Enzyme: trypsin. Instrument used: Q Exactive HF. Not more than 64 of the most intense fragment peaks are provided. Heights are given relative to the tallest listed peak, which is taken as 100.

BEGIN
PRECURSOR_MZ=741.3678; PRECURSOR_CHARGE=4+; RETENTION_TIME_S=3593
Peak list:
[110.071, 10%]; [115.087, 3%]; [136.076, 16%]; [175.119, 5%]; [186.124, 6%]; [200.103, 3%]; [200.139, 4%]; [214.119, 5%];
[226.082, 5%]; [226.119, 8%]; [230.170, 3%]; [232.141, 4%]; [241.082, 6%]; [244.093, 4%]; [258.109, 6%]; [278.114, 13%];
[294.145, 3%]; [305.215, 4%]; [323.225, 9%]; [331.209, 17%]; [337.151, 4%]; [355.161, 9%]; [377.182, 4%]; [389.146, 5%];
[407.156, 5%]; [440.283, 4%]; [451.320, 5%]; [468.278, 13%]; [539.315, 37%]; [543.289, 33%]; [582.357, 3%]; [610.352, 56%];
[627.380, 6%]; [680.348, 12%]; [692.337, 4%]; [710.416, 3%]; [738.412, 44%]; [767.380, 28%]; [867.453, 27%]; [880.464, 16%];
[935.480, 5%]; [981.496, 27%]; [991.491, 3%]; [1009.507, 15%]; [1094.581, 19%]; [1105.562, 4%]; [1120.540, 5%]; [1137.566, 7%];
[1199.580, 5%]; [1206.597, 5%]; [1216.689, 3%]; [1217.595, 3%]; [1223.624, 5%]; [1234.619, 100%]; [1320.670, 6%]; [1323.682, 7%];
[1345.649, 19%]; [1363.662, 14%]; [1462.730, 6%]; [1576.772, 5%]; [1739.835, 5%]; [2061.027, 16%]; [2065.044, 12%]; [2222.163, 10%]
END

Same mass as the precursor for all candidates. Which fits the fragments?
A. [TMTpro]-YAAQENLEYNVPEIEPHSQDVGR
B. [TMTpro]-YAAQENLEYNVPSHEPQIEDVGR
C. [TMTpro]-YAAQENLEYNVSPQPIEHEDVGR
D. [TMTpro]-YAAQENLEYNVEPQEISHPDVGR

D fits best. Compare the matched b and y ions: 17 for A, 16 for B, 16 for C and 23 for D.

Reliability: 99%
What each peak is: {"imm H": 110.071, "imm Y": 136.076, "y1+": 175.119, "int NV-CO": 186.124, "int AQ": 200.103, "int NV": 214.119, "int EN-H2O": 226.082, "int PQ": 226.119, "y2+": 232.141, "int EN": 244.093, "int QE": 258.109, "int YN": 278.114, "intact tag": 305.215, "y3+": 331.209, "int EPQ-H2O": 337.151, "int EPQ": 355.161, "int YNV": 377.182, "int EYN-H2O": 389.146, "int EYN": 407.156, "a1+": 440.283, "b1+": 468.278, "b2+": 539.315, "y5+": 543.289, "a3+": 582.357, "b3+": 610.352, "y6+": 680.348, "int PQEISH": 692.337, "a4+": 710.416, "b4+": 738.412, "y7+": 767.380, "b5+": 867.453, "y8+": 880.464, "b6+": 981.496, "y17++": 991.491, "y9+": 1009.507, "b7+": 1094.581, "y10-NH3+": 1120.540, "y10+": 1137.566, "b8-NH3+": 1206.597, "y11-NH3+": 1217.595, "b8+": 1223.624, "y11+": 1234.619, "y12-H2O+": 1345.649, "y12+": 1363.662, "y13+": 1462.730, "y14+": 1576.772, "y15+": 1739.835}